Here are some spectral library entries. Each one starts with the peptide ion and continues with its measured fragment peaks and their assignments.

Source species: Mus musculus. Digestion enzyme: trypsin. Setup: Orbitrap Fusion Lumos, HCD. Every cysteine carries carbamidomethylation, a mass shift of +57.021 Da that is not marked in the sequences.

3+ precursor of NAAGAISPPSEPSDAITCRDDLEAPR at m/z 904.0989
1063.4869; 100 [b21^2]
1107.0031; 91 [y20^2]
1108.0259; 75
1014.9632; 30 [y18^2]
1163.5426; 29 [y21^2]
709.3405; 27
709.6644; 25
385.1815; 25 [b5]
858.4033; 25 [y15^2]
1054.9844; 24 [y19-NH3^2]
1228.5648; 23
708.8467; 22 [y12^2]
585.3284; 20 [y5]
1227.5933; 20 [y23^2]
1065.0186; 19
368.1553; 18 [b5-NH3]
1108.5430; 15
186.0869; 14 [b2]
340.1608; 13
314.1453; 12 [b4]
343.2089; 12 [y3]
1098.5078; 11 [y20-NH3^2]
1054.4706; 10 [b21-H2O^2]
1108.3911; 10
710.3073; 9
1416.6904; 9 [y12]
966.4408; 9 [y17^2]
700.3628; 9 [y6]
1064.8571; 9
1097.9919; 9 [y20-H2O^2]
257.1242; 8 [b3]
1264.0869; 8
1165.1057; 7
1199.0800; 7 [y22^2]
1164.9843; 7
1263.1213; 6
158.0923; 6 [a2]
568.2755; 6 [b7-NH3]
453.2460; 5
1628.6826; 5
1542.6492; 5
1541.6475; 5
498.2673; 5 [b6]
283.1396; 5
455.1861; 5
357.1894; 4 [a5]
1015.8202; 4
481.2417; 4 [b6-NH3]
1137.6062; 4
437.1770; 4
272.1694; 4 [y2]
329.1826; 4 [internal-GAIS]
200.1028; 3 [internal-AAG]
382.2091; 3
243.1086; 3
1006.4673; 3 [y18-NH3^2]
470.2726; 3 [a6]
1054.7810; 3
677.3116; 2
158.0814; 1
Assignment confidence: confident

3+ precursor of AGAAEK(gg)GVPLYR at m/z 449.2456
548.3178; 100 [y4]
274.6622; 27 [y4^2]
350.2192; 24
120.0807; 21
129.1018; 19
251.1495; 18
451.2669; 18 [y3]
180.1017; 15
605.3038; 15
252.1085; 13
175.1183; 12 [y1]
338.1830; 10 [y2]
200.1030; 10 [b3]
699.3422; 10 [b7]
636.3121; 9
784.3395; 9
752.3724; 9
365.1942; 8
173.1282; 8
704.4081; 8 [y6]
466.2427; 8
635.3096; 8
399.2347; 7 [internal-K(gg)GV]
129.0659; 7 [b2]
374.9462; 7
783.3422; 7
406.0120; 7
147.1124; 6
235.0822; 6
417.7065; 6
417.2191; 6
518.2682; 6
155.0807; 5
183.1492; 5
531.2949; 5 [y4-NH3]
363.0233; 5
312.1304; 5
385.7105; 5
416.7183; 5
294.1828; 5
459.1942; 5
136.0754; 5 [imm Y]
271.1387; 5 [b4]
594.2992; 5
375.0136; 4
261.1266; 4
459.2662; 4
432.2039; 4
371.2383; 4
571.3099; 4
208.0188; 4
130.0860; 4
258.1443; 4
155.0941; 4
197.1281; 4
331.0263; 4
372.1774; 4
482.2737; 4
483.2617; 4
798.4161; 4 [b8]
187.1437; 4
169.1336; 4
321.1552; 4 [y2-NH3]
211.1433; 3
Assignment confidence: confident

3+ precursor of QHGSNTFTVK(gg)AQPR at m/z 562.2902
713.4039; 100 [y5]
471.2640; 89 [y4]
913.5165; 68 [y7]
952.4661; 63
812.4708; 54 [y6]
881.4257; 39
272.1694; 39 [y2]
734.3585; 38
143.1163; 30
838.3469; 29
171.1114; 27
400.2290; 24 [y3]
357.2053; 22 [y5^2]
625.2661; 22 [b6]
733.3586; 21
406.7379; 21 [y6^2]
590.2383; 20
605.2999; 19
249.0956; 19 [b2-NH3]
550.6124; 18
608.2446; 18 [b6-NH3]
972.4589; 17 [b9]
954.4550; 16
242.1486; 15
837.3588; 15
518.2646; 15
607.2652; 14
855.3694; 12 [b8-H2O]
951.4634; 12
441.2167; 12
556.6172; 11 [prec-NH3^3]
955.4410; 11
754.3256; 11 [b7-H2O]
755.3113; 10 [b7-NH3]
772.3379; 10 [b7]
248.1129; 10 [b2-H2O]
1060.5852; 10 [y8]
737.3014; 9
175.1176; 9 [y1]
880.4338; 9
507.1961; 9 [b5-NH3]
221.1015; 9
937.4249; 9
328.6938; 9
419.6818; 9
358.6747; 8
539.7556; 8
517.7395; 8
419.1857; 8
271.1378; 8
304.6249; 8 [b6-NH3^2]
550.2794; 7
457.2610; 7 [y7^2]
491.2536; 7
526.8571; 7
428.6855; 7 [b8-NH3^2]
221.1267; 7
428.1906; 6 [b8-H2O^2]
178.2844; 6
734.4611; 4
Assignment confidence: confident

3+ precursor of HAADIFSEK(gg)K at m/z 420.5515
120.0807; 100 [imm F]
508.2509; 60 [b5]
395.1685; 58 [b4]
605.3260; 38 [y4]
136.0751; 35
129.1019; 30 [y1-H2O]
480.2576; 23 [a5]
209.1024; 21 [b2]
389.2505; 16 [y2]
518.2933; 15 [y3]
130.0861; 15 [y1-NH3]
548.3050; 15
175.1186; 14
161.9971; 14
147.1123; 13 [y1]
459.2185; 12 [internal-SEK(gg)]
181.1084; 9 [a2]
Assignment confidence: confident